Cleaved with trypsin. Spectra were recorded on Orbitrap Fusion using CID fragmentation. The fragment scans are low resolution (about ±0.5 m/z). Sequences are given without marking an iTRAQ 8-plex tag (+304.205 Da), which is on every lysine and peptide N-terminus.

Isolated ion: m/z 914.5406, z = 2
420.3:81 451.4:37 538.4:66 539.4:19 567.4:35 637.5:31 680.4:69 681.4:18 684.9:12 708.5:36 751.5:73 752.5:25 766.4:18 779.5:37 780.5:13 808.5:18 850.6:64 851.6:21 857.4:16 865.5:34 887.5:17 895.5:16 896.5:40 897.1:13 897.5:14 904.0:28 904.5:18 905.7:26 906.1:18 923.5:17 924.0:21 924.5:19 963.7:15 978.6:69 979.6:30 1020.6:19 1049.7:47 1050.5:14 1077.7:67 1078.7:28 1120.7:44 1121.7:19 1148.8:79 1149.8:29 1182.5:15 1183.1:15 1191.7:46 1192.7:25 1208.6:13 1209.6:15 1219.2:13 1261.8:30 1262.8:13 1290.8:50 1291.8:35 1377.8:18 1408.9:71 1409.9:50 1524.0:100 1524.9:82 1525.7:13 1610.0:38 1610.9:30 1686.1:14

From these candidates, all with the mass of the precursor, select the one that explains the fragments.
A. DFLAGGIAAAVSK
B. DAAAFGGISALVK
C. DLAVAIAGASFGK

A - DFLAGGIAAAVSK. Matches among the b and y ions: 24 for A, 5 for B and 5 for C.

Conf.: high
Assignments: b1 420.3, y1 451.4, y2 538.4, b2 567.4, y3 637.5, b3 680.4, b3 isotope 681.4, y4 708.5, b4 751.5, b4 isotope 752.5, y5 779.5, b5 808.5, y6 850.6, y6 isotope 851.6, b6 865.5, parent-H2O(2+) 905.7, y7 963.7, b7 978.6, b7 isotope 979.6, y8 1020.6, b8 1049.7, b8 isotope 1050.5, y9 1077.7, y9 isotope 1078.7, b9 1120.7, b9 isotope 1121.7, y10 1148.8, y10 isotope 1149.8, b10 1191.7, b10 isotope 1192.7, y11 1261.8, y11 isotope 1262.8, b11 1290.8, b11 isotope 1291.8, b12 1377.8, y12 1408.9, y12 isotope 1409.9